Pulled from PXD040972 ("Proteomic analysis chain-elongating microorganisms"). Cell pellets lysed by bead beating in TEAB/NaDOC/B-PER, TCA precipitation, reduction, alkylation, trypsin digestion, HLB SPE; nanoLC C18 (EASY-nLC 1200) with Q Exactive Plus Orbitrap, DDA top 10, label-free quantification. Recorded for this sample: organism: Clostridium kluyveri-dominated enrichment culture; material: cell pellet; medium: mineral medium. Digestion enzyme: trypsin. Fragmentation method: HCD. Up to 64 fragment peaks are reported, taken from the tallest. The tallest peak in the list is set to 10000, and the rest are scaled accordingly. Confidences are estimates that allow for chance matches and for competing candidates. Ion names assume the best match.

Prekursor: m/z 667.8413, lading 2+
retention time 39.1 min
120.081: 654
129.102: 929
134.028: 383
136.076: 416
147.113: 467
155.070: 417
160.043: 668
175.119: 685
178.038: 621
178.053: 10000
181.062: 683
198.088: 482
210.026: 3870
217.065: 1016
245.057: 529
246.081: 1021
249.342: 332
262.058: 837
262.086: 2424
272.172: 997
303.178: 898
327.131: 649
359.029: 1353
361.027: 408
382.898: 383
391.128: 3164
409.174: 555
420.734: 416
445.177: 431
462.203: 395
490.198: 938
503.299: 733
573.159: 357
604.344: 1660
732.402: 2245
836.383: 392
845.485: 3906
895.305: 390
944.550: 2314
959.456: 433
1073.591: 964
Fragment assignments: y1 +R (175.119), y3 +AG (303.178), y5 +TV (503.299), y6 +T (604.344), y7 +Q (732.402), y8 +I (845.485), y9 +V (944.550), y10 +E (1073.591), b2 +M[+15.9949]N (262.086), b3 +E (391.128), b4 +V (490.198), b2-CH4SO (198.088), b2-NH3 (245.057), b3-CH4SO (327.131), a4 (462.203)
Top candidate: M[+15.9949]NEVIQTTVAGR, probability 99%
Modified residues: oxidation on M1 | Theoretical neutral mass: 1333.6660 Da | Explained intensity: 44% | Bond coverage: 8 of 11 | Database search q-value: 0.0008